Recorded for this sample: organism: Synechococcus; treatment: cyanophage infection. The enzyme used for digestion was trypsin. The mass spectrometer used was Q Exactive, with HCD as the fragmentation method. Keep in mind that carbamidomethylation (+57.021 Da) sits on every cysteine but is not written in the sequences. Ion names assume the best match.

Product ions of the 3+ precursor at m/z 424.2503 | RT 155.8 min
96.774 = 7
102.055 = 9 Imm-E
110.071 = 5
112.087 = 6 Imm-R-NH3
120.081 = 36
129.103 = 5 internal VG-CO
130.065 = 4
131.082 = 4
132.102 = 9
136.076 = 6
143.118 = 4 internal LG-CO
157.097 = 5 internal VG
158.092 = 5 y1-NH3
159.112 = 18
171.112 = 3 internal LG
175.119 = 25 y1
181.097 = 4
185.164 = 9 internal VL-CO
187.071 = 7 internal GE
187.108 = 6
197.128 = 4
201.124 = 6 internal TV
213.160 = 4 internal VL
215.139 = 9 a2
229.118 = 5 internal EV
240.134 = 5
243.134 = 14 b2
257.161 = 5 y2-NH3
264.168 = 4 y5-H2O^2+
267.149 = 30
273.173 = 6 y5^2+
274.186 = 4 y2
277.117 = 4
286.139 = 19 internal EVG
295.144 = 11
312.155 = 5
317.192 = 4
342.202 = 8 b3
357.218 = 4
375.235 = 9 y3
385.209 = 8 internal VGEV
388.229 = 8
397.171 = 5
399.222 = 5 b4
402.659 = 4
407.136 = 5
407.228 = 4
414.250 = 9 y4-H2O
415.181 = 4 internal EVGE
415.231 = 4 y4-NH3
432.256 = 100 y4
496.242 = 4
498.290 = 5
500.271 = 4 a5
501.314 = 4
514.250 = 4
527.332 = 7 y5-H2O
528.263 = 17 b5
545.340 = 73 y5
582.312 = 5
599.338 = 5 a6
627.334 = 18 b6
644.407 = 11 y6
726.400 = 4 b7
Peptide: LEVGEVVLGTVR
ID confidence: 0.99
Formula: C56H99N15O18
Calculated mass: 1269.7293 Da
Precursor mass error: -0.1 ppm
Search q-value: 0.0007
Residues the ladder does not order: L1-E2